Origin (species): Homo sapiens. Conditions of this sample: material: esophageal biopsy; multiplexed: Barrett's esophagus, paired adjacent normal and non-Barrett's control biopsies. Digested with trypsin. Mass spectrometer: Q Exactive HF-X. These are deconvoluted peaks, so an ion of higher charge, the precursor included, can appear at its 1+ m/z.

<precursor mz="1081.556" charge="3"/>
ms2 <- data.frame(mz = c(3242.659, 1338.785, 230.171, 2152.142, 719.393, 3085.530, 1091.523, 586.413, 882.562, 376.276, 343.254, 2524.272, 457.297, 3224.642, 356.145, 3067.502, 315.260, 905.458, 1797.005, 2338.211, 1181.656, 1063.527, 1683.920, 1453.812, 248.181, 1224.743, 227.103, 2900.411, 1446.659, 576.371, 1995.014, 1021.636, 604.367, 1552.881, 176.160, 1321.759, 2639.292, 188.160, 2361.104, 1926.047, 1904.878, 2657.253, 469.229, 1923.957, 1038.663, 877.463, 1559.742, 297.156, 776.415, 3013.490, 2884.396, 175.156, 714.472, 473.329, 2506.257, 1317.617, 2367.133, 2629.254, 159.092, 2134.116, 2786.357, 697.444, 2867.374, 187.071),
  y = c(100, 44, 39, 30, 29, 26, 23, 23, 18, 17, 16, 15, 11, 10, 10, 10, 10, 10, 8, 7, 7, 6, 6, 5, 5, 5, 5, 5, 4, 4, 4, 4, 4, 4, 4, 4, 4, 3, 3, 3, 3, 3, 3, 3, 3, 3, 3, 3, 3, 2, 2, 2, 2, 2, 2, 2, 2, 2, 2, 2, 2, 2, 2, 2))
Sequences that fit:
* (tmt)-LNFN(deam)GEGEPEELMVDNWRPAQPLK(tmt) 0.99
Chemical formula: C139[13C]8H226N34[15N]2O44S; Matched intensity: 86%; From protein: Carbonic anhydrase 2 (CA2, P00918); Position in protein: 228-251
Fragment matches:
| m/z | ion |
|---|---|
| 159.092 | immonium W |
| 187.071 | int(GE) |
| 227.103 | int(EP) |
| 230.171 | intact tag |
| 297.156 | int(PAQ) |
| 315.260 | a1+ |
| 343.254 | b1+ |
| 356.145 | int(EPE) |
| 376.276 | y1+ |
| 457.297 | b2+ |
| 469.229 | int(PEEL) |
| 576.371 | a3+ |
| 586.413 | y3+ |
| 604.367 | b3+ |
| 697.444 | y4-NH3+ |
| 714.472 | y4+ |
| 719.393 | b4+ |
| 776.415 | b5+ |
| 877.463 | a6+ |
| 882.562 | y6+ |
| 905.458 | b6+ |
| 1021.636 | y7-NH3+ |
| 1038.663 | y7+ |
| 1063.527 | a8+ |
| 1091.523 | b8+ |
| 1224.743 | y8+ |
| 1317.617 | b10+ |
| 1321.759 | y9-NH3+ |
| 1338.785 | y9+ |
| 1446.659 | b11+ |
| 1453.812 | y10+ |
| 1552.881 | y11+ |
| 1559.742 | b12+ |
| 1683.920 | y12+ |
| 1797.005 | y13+ |
| 1904.878 | b15+ |
| 1926.047 | y14+ |
| 2134.116 | y16-H2O+ |
| 2152.142 | y16+ |
| 2338.211 | y18+ |
| 2361.104 | b18+ |
| 2506.257 | y20-H2O+ |
| 2524.272 | y20+ |
| 2629.254 | a21+ |
| 2639.292 | y21+ |
| 2657.253 | b21+ |
| 2786.357 | y22+ |
| 2867.374 | b23+ |
| 2900.411 | y23+ |
| 3242.659 | p+ |